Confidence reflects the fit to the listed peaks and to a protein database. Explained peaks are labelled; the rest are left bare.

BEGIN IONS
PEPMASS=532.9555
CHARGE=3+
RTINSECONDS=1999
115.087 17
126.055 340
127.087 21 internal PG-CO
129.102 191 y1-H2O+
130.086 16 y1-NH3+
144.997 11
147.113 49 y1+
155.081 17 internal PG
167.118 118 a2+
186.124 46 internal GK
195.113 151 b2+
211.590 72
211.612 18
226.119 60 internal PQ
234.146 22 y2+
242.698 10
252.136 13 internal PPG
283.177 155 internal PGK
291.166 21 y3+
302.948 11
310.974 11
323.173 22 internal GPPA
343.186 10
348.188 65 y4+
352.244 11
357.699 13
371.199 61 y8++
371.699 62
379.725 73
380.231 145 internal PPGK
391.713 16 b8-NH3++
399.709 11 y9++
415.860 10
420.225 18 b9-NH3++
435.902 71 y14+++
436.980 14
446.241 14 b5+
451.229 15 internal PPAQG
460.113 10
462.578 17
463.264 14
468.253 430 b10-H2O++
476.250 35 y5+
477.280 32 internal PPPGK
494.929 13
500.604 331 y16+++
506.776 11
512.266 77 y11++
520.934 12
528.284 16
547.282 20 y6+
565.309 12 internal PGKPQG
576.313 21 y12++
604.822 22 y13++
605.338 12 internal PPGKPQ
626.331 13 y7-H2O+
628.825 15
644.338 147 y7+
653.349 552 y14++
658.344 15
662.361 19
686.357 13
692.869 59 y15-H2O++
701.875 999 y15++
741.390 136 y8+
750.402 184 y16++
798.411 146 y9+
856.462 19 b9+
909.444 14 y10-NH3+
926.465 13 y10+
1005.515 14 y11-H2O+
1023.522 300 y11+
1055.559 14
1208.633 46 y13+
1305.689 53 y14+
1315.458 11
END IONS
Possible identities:
#1 PPPPGKPQGPPAQGGSK 0.99
Modifications: none
Formula: C71H113N21O21
Monoisotopic mass: 1595.8420 Da
Share of listed intensity explained: 85%
Source protein: Basic salivary proline-rich protein 1 (PRB1, P04280)
Protein's organism: Homo sapiens
Measured neutral mass: 1595.845 Da
Order not fixed by the main ion series: none

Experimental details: The material is from Homo sapiens. Fragment ions were generated by HCD.